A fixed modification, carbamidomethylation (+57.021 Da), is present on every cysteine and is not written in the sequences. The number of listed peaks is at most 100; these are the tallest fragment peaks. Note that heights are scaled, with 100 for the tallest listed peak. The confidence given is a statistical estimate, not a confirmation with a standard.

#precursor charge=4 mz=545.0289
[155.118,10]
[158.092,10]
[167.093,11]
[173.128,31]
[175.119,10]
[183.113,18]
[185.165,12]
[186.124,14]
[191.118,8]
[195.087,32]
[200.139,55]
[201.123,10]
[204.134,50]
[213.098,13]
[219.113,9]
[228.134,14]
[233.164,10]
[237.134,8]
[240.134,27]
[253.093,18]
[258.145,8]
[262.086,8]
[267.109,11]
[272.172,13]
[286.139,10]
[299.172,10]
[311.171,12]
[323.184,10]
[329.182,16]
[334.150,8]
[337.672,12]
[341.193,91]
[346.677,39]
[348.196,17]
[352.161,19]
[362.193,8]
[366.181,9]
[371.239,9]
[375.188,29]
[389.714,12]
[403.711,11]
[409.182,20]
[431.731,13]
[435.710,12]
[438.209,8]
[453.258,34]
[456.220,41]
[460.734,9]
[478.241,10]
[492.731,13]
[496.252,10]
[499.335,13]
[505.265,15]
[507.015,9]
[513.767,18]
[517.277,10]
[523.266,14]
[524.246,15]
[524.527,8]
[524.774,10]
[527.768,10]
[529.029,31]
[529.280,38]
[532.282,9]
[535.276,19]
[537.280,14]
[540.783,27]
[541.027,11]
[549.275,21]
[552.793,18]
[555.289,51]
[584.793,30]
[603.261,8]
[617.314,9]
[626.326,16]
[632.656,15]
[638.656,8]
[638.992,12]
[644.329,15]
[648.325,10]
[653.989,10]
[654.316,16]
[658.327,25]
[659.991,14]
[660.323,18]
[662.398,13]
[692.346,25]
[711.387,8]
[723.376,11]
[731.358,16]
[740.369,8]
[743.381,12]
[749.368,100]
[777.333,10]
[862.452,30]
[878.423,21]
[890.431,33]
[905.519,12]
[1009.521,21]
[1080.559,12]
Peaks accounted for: 204.134 -> y2, 341.193 -> y3, 456.220 -> y4, 555.289 -> y5, 692.346 -> y6, 346.677 -> y6(2+), 749.368 -> y7, 375.188 -> y7(2+), 862.452 -> y8, 431.731 -> y8(2+), 1009.521 -> y9, 505.265 -> y9(2+), 1080.559 -> y10, 540.783 -> y10(2+), 659.991 -> y17(3+), 200.139 -> b2, 329.182 -> b3, 723.376 -> b6, 362.193 -> b6(2+), 435.710 -> b7(2+), 492.731 -> b8(2+), 549.275 -> b9(2+), 584.793 -> b10(2+), 658.327 -> b11(2+), 743.381 -> b13(2+), 186.124 -> y2-18, 323.184 -> y3-18, 438.209 -> y4-18, 537.280 -> y5-18, 337.672 -> y6-18(2+), 731.358 -> y7-18, 366.181 -> y7-18(2+), 183.113 -> b2-17, 311.171 -> b3-18, 529.029 -> precursor-64(4+), 167.093 -> int GH-28, 191.118 -> int AF-28, 195.087 -> int GH, 219.113 -> int AF, 228.134 -> int NL, 237.134 -> int HV, 240.134 -> int KE-18, 253.093 -> int DH, 258.145 -> int KE, 262.086 -> int M(+15.99)N, 267.109 -> int EH, 299.172 -> int NLA, 352.161 -> int HVD, 409.182 -> int GHVD, 524.246 -> int EKEH, 529.280 -> precursor-64(4+)+i, 660.323 -> y17(3+)+i
Suggested sequence: AKEKEHM(+15.99)NLAFIGHVDHGK [almost certain, 99%]
Mods: oxidation on M7
Precursor error: +0.8 ppm
Intensity explained: 66%
Cleavages seen: 14 of 18
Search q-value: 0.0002
Protein: Elongation factor 1-alpha (tuf, O27132)
Residues: 2-20
Measured neutral mass: 2176.086 Da

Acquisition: Recorded for this sample: organism: SEM1b microbial consortium (Ruminiclostridium thermocellum, Coprothermobacter proteolyticus, Methanothermobacter thermautotrophicus and others); material: cells from culture; medium: spruce cellulose medium; time: 23 h. The sample was digested using trypsin. Note that the data were acquired on Q Exactive with HCD fragmentation.